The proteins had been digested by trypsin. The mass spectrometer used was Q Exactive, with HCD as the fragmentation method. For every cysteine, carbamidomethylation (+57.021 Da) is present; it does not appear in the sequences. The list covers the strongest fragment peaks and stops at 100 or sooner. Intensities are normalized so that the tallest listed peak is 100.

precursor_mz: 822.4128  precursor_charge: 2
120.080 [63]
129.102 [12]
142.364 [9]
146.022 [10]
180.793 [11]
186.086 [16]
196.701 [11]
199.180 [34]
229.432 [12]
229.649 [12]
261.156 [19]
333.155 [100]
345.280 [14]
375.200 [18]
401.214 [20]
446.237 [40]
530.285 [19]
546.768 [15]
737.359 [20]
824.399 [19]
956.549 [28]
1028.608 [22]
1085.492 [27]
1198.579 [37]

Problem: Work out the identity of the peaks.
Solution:
120.080  imm F
129.102  y1-H2O+
186.086  b2+
261.156  y2+
333.155  b3+
375.200  y3+
446.237  b4+
737.359  y7+
824.399  y8+
1085.492  y10+
1198.579  b11+

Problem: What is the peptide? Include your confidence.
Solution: NAFILFNSGAYANNK - 0.99

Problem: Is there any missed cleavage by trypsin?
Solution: No site was missed.

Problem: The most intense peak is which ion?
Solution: m/z 333.155 is due to b3+, that is, the first 3 residues (NAF), charge 1+.